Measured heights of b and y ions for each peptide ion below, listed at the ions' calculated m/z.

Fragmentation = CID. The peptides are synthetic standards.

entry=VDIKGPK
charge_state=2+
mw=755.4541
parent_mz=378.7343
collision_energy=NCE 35
m/z	rel_int	annotation
147.1128	20	y1
215.1026	509	b2
244.1656	20	y2
271.6867	500	y5++
301.1870	280	y3
328.1867	50	b3
329.2001	270	y6++
429.2820	170	y4
456.2816	20	b4
513.3031	20	b5
542.3661	999	y5
610.3559	30	b6
657.3930	340	y6

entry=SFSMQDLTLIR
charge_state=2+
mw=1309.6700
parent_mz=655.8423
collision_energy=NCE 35
m/z	rel_int	annotation
235.1077	200	b2
288.2030	330	y2
322.1397	190	b3
401.2871	529	y3
429.7558	150	y7++
453.1802	60	b4
495.2761	60	y8++
502.3347	799	y4
538.7921	559	y9++
581.2388	150	b5
612.3263	60	y10++
615.4188	310	y5
696.2657	120	b6
730.4457	789	y6
809.3498	200	b7
858.5043	909	y7
910.3975	160	b8
989.5448	330	y8
1023.4816	120	b9
1076.5769	999	y9
1136.5657	270	b10

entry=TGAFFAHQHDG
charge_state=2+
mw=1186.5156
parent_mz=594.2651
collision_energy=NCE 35
m/z	rel_int	annotation
230.1135	105	b3
297.1250	26	y5++
328.1252	171	y3
332.6435	66	y6++
377.1819	92	b4
406.1777	66	y7++
430.7061	39	b8++
456.1837	171	y4
479.7119	946	y8++
499.2356	355	b9++
515.2305	276	y9++
524.2504	210	b5
543.7412	105	y10++
556.7490	999	b10++
595.2875	39	b6
664.2798	381	y6
732.3464	223	b7
811.3482	473	y7
860.4050	92	b8
958.4166	223	y8
997.4639	53	b9
1029.4537	26	y9

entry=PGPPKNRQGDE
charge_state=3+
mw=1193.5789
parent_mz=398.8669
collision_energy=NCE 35
m/z	rel_int	annotation
148.0604	93	y1
155.0815	134	b2
239.1446	41	b5++
252.1343	31	b3
263.0874	21	y2
302.6379	31	y5++
320.1089	21	y3
349.1870	103	b4
359.6594	72	y6++
374.2166	72	b7++
423.7068	21	y7++
438.2459	41	b8++
448.1674	41	y4
466.7567	72	b9++
472.2332	144	y8++
477.2820	51	b5
520.7596	999	y9++
524.2701	535	b10++
549.2703	875	y10++
604.2686	31	y5
718.3115	82	y6
943.4592	21	y8

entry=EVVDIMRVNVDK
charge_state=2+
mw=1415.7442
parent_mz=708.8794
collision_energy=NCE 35
m/z	rel_int	annotation
229.1183	77	b2
262.1397	173	y2
328.1867	58	b3
361.2082	96	y3
422.2233	230	b7++
431.2342	115	y7++
443.2137	115	b4
471.7575	58	b8++
475.2511	115	y4
487.7762	999	y8++
528.7789	96	b9++
545.2897	173	y9++
556.2977	135	b5
574.3195	327	y5
578.3132	115	b10++
594.8239	423	y10++
635.8267	288	b11++
644.3581	403	y11++
687.3382	519	b6
730.4206	173	y6
843.4393	173	b7
861.4611	307	y7
942.5077	154	b8
974.5452	269	y8
1056.5507	154	b9
1089.5721	269	y9
1155.6190	365	b10
1188.6405	173	y10
1270.6460	500	b11
1287.7090	38	y11

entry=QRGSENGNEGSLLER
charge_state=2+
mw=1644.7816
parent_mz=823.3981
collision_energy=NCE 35
m/z	rel_int	annotation
304.1616	59	y2
342.1884	59	b3
365.1674	118	b7++
417.2456	118	y3
429.2205	59	b4
486.7101	59	b9++
530.3297	176	y4
558.2631	176	b5
615.2789	59	b12++
674.3832	411	y6
736.3422	118	b14++
759.3688	999	y14++
917.4687	59	y8
972.4130	235	b9
974.4902	176	y9
1088.5331	294	y10
1229.5505	59	b12
1361.6292	294	y13
1471.6771	235	b14

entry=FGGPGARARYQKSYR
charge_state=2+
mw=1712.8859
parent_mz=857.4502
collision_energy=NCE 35
m/z	rel_int	annotation
553.3093	42	y4
614.3389	42	y9++
643.3311	166	b7
645.3467	166	b12++
649.8574	42	y10++
681.3679	125	y5
688.8627	42	b13++
714.3682	42	b8
726.8946	125	y12++
755.4053	83	y13++
770.3944	999	b14++
783.9160	83	y14++
844.4312	208	y6
870.4693	83	b9
1000.5323	42	y7
1071.5695	125	y8
1289.6862	42	b12
1539.7815	125	b14

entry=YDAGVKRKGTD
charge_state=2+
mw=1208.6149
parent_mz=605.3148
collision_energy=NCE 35
m/z	rel_int	annotation
279.0975	20	b2
402.2403	10	y7++
420.2089	30	y4
430.7511	40	y8++
459.7614	40	b8++
466.2696	999	y9++
488.2722	10	b9++
506.2245	20	b5
523.7831	50	y10++
538.7960	60	b10++
576.3100	50	y5
704.4050	90	y6
790.4206	20	b7
860.4948	40	y8
931.5320	10	y9

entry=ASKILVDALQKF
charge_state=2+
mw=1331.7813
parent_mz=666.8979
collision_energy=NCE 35
m/z	rel_int	annotation
287.1714	120	b3
294.1812	180	y2
306.7076	10	b6++
364.2211	40	b7++
399.7396	60	b8++
400.2554	380	b4
410.7318	20	y7++
422.2398	80	y3
456.2816	50	b9++
467.2738	20	y8++
513.3395	340	b5
520.3110	50	b10++
523.8159	70	y9++
535.3239	200	y4
584.3585	380	b11++
587.8633	350	y10++
606.3610	509	y5
612.4079	629	b6
631.3793	320	y11++
721.3879	529	y6
727.4349	410	b7
798.4720	140	b8
820.4564	589	y7
911.5560	300	b9
933.5404	999	y8
1039.6146	719	b10
1046.6245	470	y9
1167.7096	20	b11

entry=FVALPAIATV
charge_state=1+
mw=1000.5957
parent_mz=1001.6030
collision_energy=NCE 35
m/z	rel_int	annotation
318.1812	10	b3
403.2551	70	y4
431.2653	60	b4
474.2922	20	y5
528.3181	50	b5
571.3450	999	y6
599.3552	490	b6
684.4291	519	y7
712.4392	769	b7
755.4662	250	y8
783.4763	899	b8
854.5346	10	y9
884.5240	989	b9

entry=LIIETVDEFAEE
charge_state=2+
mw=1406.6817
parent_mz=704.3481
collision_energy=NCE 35
m/z	rel_int	annotation
227.1754	30	b2
277.1030	318	y2
340.2595	61	b3
348.1401	91	y3
469.3021	76	b4
495.2086	212	y4
570.3497	121	b5
624.2512	303	y5
669.4182	409	b6
739.2781	469	y6
784.4451	257	b7
838.3465	227	y7
913.4877	197	b8
939.3942	121	y8
1060.5562	182	b9
1068.4368	227	y9
1131.5933	999	b10
1260.6359	469	b11

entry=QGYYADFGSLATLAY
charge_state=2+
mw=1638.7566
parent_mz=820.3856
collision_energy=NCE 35
m/z	rel_int	annotation
253.1183	250	y2
349.1506	125	b3
366.2024	187	y3
467.2500	375	y4
512.2140	250	b4
538.2871	312	y5
583.2511	500	b5
651.3712	312	y6
698.2780	625	b6
738.4033	312	y7
795.4247	562	y8
845.3464	812	b7
902.3679	187	b8
942.4931	437	y9
989.4000	312	b9
1057.5200	375	y10
1102.4840	687	b10
1128.5571	250	y11
1173.5211	875	b11
1274.5688	687	b12
1291.6205	125	y12
1387.6528	999	b13
1458.6899	187	b14